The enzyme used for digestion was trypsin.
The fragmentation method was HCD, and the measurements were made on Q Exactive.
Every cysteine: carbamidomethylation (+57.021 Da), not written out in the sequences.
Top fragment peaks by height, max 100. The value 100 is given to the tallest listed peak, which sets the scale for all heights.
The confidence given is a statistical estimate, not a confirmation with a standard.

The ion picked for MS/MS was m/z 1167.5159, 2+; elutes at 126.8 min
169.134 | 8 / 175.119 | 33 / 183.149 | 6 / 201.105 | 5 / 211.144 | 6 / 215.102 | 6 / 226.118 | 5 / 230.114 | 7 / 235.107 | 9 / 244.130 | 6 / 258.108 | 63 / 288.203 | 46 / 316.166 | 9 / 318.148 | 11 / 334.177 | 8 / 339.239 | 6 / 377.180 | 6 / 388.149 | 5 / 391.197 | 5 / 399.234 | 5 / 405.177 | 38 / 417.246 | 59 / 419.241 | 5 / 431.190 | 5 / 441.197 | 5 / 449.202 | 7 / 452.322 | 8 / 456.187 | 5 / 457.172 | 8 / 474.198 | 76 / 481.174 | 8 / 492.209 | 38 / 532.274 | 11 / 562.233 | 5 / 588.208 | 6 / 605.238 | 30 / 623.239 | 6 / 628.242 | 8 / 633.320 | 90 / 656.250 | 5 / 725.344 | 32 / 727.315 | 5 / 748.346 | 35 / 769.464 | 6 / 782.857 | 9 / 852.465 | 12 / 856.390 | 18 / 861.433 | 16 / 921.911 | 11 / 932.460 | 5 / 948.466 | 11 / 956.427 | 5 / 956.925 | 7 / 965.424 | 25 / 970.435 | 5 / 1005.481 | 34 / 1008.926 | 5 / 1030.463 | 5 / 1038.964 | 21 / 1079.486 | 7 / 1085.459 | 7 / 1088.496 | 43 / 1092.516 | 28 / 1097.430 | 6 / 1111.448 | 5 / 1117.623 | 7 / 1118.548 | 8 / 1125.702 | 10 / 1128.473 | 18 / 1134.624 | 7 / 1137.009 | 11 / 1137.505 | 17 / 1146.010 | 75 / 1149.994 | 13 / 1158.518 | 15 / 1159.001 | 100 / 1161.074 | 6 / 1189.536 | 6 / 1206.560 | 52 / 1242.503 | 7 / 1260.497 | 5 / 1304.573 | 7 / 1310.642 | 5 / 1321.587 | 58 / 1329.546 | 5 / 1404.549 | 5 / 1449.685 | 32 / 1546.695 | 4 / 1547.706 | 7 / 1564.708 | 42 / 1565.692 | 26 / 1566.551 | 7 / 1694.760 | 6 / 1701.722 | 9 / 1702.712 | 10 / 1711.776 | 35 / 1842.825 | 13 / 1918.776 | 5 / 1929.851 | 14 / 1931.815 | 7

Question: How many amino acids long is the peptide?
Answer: Length: 20 residues.

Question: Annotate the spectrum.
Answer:
| m/z | ion |
|---|---|
| 175.119 | y1 |
| 230.114 | a2 |
| 235.107 | internal FS |
| 244.130 | internal DK |
| 258.108 | b2 |
| 288.203 | y2 |
| 316.166 | internal VFS-18 |
| 334.177 | internal VFS |
| 377.180 | a3 |
| 391.197 | internal FDK |
| 399.234 | y3-18 |
| 405.177 | b3 |
| 417.246 | y3 |
| 474.198 | b4-18 |
| 481.174 | internal SMFD |
| 492.209 | b4 |
| 532.274 | y4 |
| 605.238 | b5-18 |
| 633.320 | y5 |
| 725.344 | y13^2 |
| 748.346 | y6 |
| 782.857 | y14^2 |
| 856.390 | y15^2 |
| 861.433 | y7 |
| 921.911 | y16^2 |
| 948.466 | y8 |
| 956.427 | y17-18^2 |
| 956.925 | y17-18^2+i |
| 965.424 | y17^2 |
| 1005.481 | y9 |
| 1038.964 | y18^2 |
| 1079.486 | y19-18^2 |
| 1088.496 | y19^2 |
| 1092.516 | y10 |
| 1111.448 | b9-17 |
| 1128.473 | b9 |
| 1158.518 | parent-18^2 |
| 1159.001 | parent-17^2 |
| 1189.536 | y11-17 |
| 1206.560 | y11 |
| 1242.503 | b10 |
| 1321.587 | y12 |
| 1329.546 | b11 |
| 1449.685 | y13 |
| 1546.695 | y14-18 |
| 1547.706 | y14-18+i |
| 1564.708 | y14 |
| 1694.760 | y15-17 |
| 1711.776 | y15 |
| 1842.825 | y16 |
| 1929.851 | y17 |

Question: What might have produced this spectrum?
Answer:
1. [+43.0058]-DVFSMFDKDNSGSIDTDELR | good, 90%

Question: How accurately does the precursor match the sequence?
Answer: We calculate m/z 1167.5132, so the error is +2.3 ppm.